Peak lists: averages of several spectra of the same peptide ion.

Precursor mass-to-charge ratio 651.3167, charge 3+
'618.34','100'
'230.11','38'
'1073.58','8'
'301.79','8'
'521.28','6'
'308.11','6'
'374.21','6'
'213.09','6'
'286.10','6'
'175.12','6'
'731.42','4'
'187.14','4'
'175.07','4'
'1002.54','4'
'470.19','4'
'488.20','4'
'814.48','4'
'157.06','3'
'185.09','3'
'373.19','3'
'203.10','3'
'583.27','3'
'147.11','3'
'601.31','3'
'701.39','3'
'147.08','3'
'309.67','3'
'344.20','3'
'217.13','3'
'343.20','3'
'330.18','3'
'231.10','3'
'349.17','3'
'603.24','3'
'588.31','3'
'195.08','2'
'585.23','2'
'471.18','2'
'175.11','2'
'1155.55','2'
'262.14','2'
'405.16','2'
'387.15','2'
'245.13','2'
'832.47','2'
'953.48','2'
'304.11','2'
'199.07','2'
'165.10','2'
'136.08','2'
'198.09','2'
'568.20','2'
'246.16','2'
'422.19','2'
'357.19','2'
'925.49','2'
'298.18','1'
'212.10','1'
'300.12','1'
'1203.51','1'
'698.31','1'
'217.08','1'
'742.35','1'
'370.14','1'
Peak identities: 618.34: y5, 521.28: y4, 374.21: y3, 213.09: internal-ET-H2O, 286.10: b3-H2O, 175.12: y1, 731.42: y6, 175.07: b2, 488.20: b5-H2O, 157.06: b2-H2O, 185.09: internal-TT-H2O, 373.19: internal-PFQ, 203.10: internal-TT, 601.31: y5-NH3, 147.08: a2, 309.67: y5^2, 217.13: internal-PF-CO, 231.10: internal-ET, 175.11: internal-TT-CO, 405.16: b4, 387.15: b4-H2O, 245.13: internal-PF, 832.47: y7, 304.11: b3, 199.07: internal-SE-H2O, 246.16: y2, 357.19: y3-NH3, 1203.51: b12-H2O, 217.08: internal-SE
Match: SSETTLNN(deam)GTNTIPFQAR
Certainty: 70%
Other possibilities: SSETTLN(deam)NGTNTIPFQAR 15%; SSETTLNNGTN(deam)TIPFQAR 10%
Source protein: Type-1 fimbrial protein, A chain (fimA, P04128); Protein positions: 142-159

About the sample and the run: The sample originates from Escherichia coli. Fragmentation by HCD.